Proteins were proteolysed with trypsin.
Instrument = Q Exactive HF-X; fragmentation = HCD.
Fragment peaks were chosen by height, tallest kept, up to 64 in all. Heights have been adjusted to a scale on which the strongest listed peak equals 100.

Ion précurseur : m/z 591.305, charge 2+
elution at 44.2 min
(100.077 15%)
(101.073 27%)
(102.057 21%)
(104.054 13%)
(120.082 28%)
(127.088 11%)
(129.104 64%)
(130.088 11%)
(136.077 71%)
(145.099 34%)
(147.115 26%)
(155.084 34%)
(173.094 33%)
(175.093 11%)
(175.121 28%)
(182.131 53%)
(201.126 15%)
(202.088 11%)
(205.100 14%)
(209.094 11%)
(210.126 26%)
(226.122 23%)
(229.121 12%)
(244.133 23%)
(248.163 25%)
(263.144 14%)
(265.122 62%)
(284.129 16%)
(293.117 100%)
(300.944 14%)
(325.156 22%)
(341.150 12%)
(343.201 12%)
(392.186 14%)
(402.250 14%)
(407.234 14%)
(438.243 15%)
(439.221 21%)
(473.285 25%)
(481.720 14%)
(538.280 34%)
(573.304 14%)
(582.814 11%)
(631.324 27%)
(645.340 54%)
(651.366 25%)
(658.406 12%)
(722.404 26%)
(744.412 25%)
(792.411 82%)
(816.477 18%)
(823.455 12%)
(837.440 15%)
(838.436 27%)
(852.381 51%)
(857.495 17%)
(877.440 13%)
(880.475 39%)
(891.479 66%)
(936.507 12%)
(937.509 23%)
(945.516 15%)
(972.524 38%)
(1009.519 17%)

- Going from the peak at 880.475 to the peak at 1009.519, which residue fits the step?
  Observed 129.044, residue mass 129.043, matched to glutamate (E).

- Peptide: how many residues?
  11 residues in total.

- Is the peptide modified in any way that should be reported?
  Yes. What should be reported: oxidation on M9.

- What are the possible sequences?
  ATEGTALMM[Oxidation]LK [90%] or ATEGTALM[Oxidation]MLK [10%]
Too few site-determining ions to place the modification firmly.

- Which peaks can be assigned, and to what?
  [(102.057, "imm E"), (104.054, "imm M"), (129.104, "y1-H2O"), (130.088, "y1-NH3"), (145.099, "a2"), (147.115, "y1"), (155.084, "b2-H2O"), (173.094, "b2"), (284.129, "b3-H2O"), (341.150, "b4-H2O"), (343.201, "int(GTAL)"), (407.234, "y3"), (538.280, "y4"), (651.366, "y5"), (658.406, "y6-CH4SO"), (722.404, "y6"), (816.477, "y8-CH4SO"), (823.455, "y7"), (880.475, "y8"), (945.516, "y9-CH4SO"), (1009.519, "y9")]

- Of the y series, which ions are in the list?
  y1, y3, y4, y5, y6, y7, y8 and y9.